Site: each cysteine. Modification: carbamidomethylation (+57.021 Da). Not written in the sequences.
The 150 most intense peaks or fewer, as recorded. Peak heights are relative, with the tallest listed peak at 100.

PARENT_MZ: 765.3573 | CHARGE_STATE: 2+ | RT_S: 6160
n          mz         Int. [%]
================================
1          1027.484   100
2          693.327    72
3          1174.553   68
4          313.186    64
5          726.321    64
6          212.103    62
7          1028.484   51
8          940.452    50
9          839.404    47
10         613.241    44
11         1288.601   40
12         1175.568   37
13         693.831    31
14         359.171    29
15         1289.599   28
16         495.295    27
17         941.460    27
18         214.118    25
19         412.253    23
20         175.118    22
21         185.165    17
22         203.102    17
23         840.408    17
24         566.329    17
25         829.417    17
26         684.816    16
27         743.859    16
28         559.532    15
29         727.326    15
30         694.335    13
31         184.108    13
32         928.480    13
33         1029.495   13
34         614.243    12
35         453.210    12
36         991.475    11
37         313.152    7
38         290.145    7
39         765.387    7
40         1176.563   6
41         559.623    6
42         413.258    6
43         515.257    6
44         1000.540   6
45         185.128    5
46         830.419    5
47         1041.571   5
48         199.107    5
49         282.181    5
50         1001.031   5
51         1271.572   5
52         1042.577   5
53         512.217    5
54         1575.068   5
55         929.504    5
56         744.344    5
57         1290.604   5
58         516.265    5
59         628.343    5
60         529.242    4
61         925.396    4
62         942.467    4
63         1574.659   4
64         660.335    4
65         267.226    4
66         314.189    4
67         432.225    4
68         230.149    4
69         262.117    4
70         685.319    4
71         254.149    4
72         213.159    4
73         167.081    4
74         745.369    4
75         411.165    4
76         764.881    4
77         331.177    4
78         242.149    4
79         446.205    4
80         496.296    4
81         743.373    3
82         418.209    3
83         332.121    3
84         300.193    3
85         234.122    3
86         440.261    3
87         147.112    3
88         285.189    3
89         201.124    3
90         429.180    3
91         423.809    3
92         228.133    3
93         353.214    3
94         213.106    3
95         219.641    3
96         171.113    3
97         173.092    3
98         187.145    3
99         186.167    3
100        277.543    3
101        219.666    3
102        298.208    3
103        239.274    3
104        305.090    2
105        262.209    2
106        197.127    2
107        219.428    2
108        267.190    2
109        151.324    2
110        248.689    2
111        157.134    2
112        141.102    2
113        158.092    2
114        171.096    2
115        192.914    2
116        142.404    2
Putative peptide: (+43.01)-TPNFSTLLCYDR (prob. 99%)
Modifications: carbamylation on the N-terminus; Calculated mass: 1528.6980 Da; Matched intensity: 63%; Protein match: THO complex subunit 2 (THOC2, Q8NI27)
Fragment assignments:
1027.484: y8
693.327: y11^2
1174.553: y9
726.321: y5
212.103: internal-PN
1028.484: y8+i
940.452: y7
839.404: y6
613.241: y4
1288.601: y10
693.831: y11^2+i
359.171: internal-PNF
1289.599: y10+i
941.460: y7+i
214.118: a2
175.118: y1
840.408: y6+i
684.816: y11-NH3^2
727.326: y5+i
694.335: y11^2+2i
184.108: internal-PN-CO
1029.495: y8+2i
614.243: y4+i
453.210: y3
290.145: y2
1271.572: y10-NH3
1290.604: y10+2i
942.467: y7+2i
660.335: internal-PNFSTL
262.117: internal-NF
685.319: y11-NH3^2+i
446.205: internal-PNFS
234.122: internal-NF-CO
213.106: internal-PN+i
158.092: y1-NH3

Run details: Sampled organism(s): Homo sapiens. Recorded for this sample: strain: NB4; material: cells; medium: RPMI-1640; method: label-free nanoLC-MS/MS, Q Exactive, Top10 HCD. Digestion of the proteins employed trypsin. Fragmentation: HCD.